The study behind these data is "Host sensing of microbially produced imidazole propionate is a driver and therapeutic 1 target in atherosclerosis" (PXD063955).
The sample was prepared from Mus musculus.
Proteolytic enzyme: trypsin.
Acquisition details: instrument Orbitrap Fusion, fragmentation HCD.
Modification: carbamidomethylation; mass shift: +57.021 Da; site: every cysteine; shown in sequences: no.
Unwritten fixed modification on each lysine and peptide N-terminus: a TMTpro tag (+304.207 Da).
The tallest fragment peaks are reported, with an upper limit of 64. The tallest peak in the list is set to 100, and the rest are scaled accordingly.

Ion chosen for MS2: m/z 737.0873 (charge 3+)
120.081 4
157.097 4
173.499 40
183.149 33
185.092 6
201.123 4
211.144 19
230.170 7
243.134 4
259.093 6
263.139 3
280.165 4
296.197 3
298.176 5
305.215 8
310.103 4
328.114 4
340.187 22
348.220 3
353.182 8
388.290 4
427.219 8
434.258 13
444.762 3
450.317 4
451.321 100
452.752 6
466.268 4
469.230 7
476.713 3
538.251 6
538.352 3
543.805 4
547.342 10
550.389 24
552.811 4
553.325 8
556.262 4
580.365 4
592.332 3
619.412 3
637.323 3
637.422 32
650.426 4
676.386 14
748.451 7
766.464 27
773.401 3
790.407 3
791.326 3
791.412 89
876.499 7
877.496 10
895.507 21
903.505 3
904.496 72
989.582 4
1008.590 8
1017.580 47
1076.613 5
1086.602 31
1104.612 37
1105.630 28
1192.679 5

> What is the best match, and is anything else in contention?
#1 ELEDLLSPLEESVK | very high

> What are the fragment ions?
451.321 -> y(1) | 550.389 -> y(2) | 637.422 -> y(3) | 766.464 -> y(4) | 895.507 -> y(5) | 1008.590 -> y(6) | 553.325 -> y(7)++ | 1192.679 -> y(8) | 434.258 -> b(1) | 547.342 -> b(2) | 676.386 -> b(3) | 791.412 -> b(4) | 904.496 -> b(5) | 1017.580 -> b(6) | 1104.612 -> b(7) | 619.412 -> y(3)-H2O | 748.451 -> y(4)-H2O | 877.496 -> y(5)-H2O | 773.401 -> b(4)-H2O | 1086.602 -> b(7)-H2O | 876.499 -> a(5) | 989.582 -> a(6) | 1076.613 -> a(7) | 157.097 -> int SP-CO | 183.149 -> int PL-CO | 185.092 -> int SP | 201.123 -> int LS | 211.144 -> int PL | 243.134 -> int LE | 259.093 -> int EE | 280.165 -> int LSP-H2O | 298.176 -> int LSP | 340.187 -> int PLE | 427.219 -> int SPLE | 469.230 -> int PLEE | 556.262 -> int PLEES | 305.215 -> cleaved tag